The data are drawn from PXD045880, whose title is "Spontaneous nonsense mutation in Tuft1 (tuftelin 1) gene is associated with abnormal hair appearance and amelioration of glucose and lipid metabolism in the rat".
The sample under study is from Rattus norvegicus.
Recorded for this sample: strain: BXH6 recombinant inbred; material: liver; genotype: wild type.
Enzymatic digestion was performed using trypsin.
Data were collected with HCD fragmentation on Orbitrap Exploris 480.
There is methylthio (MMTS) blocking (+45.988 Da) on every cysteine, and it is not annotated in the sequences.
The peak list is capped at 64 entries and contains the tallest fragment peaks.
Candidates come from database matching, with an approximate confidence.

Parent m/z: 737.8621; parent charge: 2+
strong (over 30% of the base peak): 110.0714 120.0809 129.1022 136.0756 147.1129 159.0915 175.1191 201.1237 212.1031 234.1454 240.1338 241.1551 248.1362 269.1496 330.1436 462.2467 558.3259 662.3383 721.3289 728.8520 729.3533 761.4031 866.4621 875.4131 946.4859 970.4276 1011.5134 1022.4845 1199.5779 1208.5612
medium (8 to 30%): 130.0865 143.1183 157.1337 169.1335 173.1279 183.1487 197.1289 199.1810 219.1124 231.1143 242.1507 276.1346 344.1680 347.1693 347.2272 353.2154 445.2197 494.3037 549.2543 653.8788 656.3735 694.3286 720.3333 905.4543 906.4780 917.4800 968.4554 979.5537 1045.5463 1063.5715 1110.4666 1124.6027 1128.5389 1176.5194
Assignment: QFACLSDAVFISK
Confidence in the match: confident, 99%
Modified residues: only the fixed ones | Chemical formula: C66H103N15O19S2 | Calculated mass: 1473.6996 Da | Precursor mass error: +6.8 ppm | Matched intensity: 33% | Backbone bonds with an ion: 8 of 12 | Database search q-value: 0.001 | Observed mass: 1473.710 Da | Stretches of unproven order: Q1-F2, S6-V9
Fragment assignments: 120.0809 (immonium F) | 129.1022 (y1-18) | 130.0865 (y1-17) | 147.1129 (y1) | 234.1454 (y2) | 248.1362 (a2) | 276.1346 (b2) | 330.1436 (b3-17) | 347.1693 (b3) | 347.2272 (y3) | 494.3037 (y4) | 728.8520 (precursor-18^2) | 729.3533 (precursor-17^2) | 866.4621 (y8) | 979.5537 (y9) | 1110.4666 (b10-18) | 1128.5389 (y10) | 1199.5779 (y11)